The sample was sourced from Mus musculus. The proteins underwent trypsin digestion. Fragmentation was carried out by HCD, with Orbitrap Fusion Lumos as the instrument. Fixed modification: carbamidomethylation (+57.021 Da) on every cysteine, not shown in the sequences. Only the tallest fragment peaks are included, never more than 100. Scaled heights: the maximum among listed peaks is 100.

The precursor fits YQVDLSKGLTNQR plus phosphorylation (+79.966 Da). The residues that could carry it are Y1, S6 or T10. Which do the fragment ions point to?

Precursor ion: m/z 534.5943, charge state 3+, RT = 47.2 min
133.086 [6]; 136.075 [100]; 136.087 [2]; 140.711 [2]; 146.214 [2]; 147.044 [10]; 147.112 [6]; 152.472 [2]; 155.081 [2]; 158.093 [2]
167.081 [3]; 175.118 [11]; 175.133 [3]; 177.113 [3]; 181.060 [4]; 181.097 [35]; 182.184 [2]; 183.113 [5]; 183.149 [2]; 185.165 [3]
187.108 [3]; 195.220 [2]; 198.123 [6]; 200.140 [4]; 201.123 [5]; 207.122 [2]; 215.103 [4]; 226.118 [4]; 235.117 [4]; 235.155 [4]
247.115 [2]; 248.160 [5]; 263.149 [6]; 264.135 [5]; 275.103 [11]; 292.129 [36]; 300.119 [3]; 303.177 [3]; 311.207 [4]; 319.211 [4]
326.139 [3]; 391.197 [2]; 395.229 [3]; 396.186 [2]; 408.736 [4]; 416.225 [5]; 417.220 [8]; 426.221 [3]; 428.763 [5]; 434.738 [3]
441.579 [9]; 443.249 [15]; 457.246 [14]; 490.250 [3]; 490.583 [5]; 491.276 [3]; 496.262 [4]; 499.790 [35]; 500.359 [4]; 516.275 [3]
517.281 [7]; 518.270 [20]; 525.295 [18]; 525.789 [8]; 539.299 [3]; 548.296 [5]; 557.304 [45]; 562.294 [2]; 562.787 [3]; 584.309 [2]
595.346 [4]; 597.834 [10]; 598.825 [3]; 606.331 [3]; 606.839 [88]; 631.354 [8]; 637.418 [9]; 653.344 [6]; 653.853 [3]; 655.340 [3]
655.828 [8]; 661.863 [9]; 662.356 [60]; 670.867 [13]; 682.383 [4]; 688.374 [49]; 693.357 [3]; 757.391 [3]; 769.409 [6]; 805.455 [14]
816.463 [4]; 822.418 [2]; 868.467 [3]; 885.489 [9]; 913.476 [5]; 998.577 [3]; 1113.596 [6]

Position of the modification: S6. Written out: YQVDLS(ph)KGLTNQR. Fits S6, not T10: y4 at 518.270, y5 at 631.354 and y6 at 688.374. S6 accounts for b2 at 292.129, b3 at 391.197 and y11++ at 655.828, which Y1 cannot do.

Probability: 99%
Fragment annotation: 175.118 = y1; 303.177 = y2; 417.220 = y3; 518.270 = y4; 631.354 = y5; 688.374 = y6; 816.463 = y7; 408.736 = y7++; 655.828 = y11++; 292.129 = b2; 391.197 = b3; 158.093 = y1-NH3; 885.489 = y8-H3PO4; 443.249 = y8-H3PO4++; 998.577 = y9-H3PO4; 499.790 = y9-H3PO4++; 1113.596 = y10-H3PO4; 557.304 = y10-H3PO4++; 606.839 = y11-H3PO4++; 670.867 = y12-H3PO4++; 275.103 = b2-NH3; 264.135 = a2; 187.108 = int. VD-CO; 215.103 = int. VD; 136.075 = Imm-Y